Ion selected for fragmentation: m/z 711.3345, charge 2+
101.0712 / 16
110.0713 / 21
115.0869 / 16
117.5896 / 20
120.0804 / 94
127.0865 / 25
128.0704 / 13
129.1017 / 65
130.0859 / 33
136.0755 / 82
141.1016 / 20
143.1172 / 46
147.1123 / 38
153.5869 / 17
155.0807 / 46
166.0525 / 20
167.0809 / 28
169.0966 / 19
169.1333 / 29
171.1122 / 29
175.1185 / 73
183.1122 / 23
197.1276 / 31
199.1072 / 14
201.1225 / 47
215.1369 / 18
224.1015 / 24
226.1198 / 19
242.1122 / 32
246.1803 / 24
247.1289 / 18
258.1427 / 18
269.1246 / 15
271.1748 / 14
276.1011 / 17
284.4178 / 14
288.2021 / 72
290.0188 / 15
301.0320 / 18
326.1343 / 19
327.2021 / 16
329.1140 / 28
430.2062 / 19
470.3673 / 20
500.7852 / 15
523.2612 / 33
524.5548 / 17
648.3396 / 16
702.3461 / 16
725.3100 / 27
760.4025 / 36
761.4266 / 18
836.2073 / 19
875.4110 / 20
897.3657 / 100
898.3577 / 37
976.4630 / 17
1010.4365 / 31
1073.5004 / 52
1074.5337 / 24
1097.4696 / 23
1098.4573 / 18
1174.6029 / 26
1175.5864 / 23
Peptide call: GIGPSIGDSDFNSR
Estimated confidence: very strong, 99%
PTMs: none; Explained intensity: 29%; Cleavages seen: 7 of 13; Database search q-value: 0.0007; Protein's organism: Nitrospira moscoviensis; Precursor neutral mass: 1420.654 Da; Residues whose order the peaks leave open: G1-I2, G3-P4, G7-D8, S9-D10, F11-S13
Peak assignments: y1 = 175.1185 | y4 = 523.2612 | y6 = 725.3100 | y8 = 897.3657 | y9 = 1010.4365 | y10 = 1097.4696 | b2 = 171.1122 | a2 = 143.1172 | int(GPS-H2O) = 224.1015 | int(GPS) = 242.1122 | int(SIG) = 258.1427 | immonium F = 120.0804

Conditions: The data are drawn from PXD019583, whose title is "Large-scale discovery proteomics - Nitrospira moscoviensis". The origin of the sample is Nitrospira moscoviensis. enzyme=trypsin. What were the spectra measured on? Q Exactive.